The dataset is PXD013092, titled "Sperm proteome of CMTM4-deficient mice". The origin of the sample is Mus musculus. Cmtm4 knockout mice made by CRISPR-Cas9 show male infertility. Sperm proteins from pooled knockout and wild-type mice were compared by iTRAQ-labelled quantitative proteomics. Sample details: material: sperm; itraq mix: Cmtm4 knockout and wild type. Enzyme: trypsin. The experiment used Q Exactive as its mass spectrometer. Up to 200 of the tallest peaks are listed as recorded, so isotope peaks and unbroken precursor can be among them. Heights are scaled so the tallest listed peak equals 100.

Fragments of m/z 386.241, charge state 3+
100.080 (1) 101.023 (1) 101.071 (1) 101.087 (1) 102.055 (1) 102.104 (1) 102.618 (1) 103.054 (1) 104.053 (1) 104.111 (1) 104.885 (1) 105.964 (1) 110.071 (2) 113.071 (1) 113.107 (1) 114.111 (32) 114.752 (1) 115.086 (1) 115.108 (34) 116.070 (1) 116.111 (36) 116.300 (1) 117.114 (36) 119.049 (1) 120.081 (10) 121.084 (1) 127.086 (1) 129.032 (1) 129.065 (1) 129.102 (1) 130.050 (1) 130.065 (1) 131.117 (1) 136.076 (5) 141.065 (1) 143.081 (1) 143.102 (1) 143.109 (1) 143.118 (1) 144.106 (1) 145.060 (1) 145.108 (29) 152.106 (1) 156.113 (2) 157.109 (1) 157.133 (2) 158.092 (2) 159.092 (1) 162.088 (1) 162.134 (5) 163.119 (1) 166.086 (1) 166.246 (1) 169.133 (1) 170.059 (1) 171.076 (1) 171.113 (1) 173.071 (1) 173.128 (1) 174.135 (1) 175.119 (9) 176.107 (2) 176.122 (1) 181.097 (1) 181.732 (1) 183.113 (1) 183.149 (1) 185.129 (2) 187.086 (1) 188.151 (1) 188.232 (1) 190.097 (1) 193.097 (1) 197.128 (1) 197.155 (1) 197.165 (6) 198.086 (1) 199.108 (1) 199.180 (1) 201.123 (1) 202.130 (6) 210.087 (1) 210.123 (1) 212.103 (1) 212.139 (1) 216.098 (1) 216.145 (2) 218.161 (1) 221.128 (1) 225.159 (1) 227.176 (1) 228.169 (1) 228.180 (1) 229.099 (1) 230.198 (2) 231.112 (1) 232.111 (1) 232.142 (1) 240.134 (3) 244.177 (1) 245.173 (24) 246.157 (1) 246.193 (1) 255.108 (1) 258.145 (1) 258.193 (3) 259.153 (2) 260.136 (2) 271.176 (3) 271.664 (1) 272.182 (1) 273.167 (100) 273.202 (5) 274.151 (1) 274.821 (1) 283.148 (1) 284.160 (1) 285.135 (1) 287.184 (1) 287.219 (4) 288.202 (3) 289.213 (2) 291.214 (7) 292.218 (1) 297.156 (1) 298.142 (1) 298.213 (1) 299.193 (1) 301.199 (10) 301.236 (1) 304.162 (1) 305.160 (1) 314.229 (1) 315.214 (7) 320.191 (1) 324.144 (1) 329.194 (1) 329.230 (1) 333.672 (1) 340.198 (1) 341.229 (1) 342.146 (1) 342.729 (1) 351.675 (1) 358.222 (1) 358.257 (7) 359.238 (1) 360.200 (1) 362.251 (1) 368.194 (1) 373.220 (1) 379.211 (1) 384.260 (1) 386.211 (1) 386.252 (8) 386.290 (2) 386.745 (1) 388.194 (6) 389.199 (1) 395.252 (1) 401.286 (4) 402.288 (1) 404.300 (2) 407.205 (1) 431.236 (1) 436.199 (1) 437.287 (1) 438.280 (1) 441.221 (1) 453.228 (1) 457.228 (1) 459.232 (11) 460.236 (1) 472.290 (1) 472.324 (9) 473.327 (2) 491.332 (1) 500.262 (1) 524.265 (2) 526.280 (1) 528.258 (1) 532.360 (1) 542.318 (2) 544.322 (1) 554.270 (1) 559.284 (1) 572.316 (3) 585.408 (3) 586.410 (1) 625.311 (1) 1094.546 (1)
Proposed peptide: (+144.10)-NEALIALLR
Match confidence: 99%
Could also be: -
Mods: an iTRAQ 4-plex tag on the N-terminus | Molecular formula: C49[13C]3H93N14[15N]O14 | Theoretical neutral mass: 1155.7097 Da | Matched intensity: 43% | Cleavages seen: 8 of 8 | Precursor neutral mass: 1155.701 Da
Assigned peaks: 102.055 (immonium E), 114.111 (reporter), 115.108 (reporter), 116.111 (reporter), 117.114 (reporter), 145.108 (intact tag), 157.109 (y(1)-H2O+), 158.092 (y(1)-NH3+), 175.119 (y(1)+), 176.122 (y(1)+ isotope), 259.153 (b(1)+), 271.176 (y(2)-NH3+), 272.182 (y(2)-NH3+ isotope), 288.202 (y(2)+), 360.200 (a(2)+), 384.260 (y(3)-NH3+), 388.194 (b(2)+), 389.199 (b(2)+ isotope), 401.286 (y(3)+), 402.288 (y(3)+ isotope), 431.236 (a(3)+), 441.221 (b(3)-H2O+), 459.232 (b(3)+), 460.236 (b(3)+ isotope), 472.324 (y(4)+), 473.327 (y(4)+ isotope), 544.322 (a(4)+), 572.316 (b(4)+), 585.408 (y(5)+), 586.410 (y(5)+ isotope)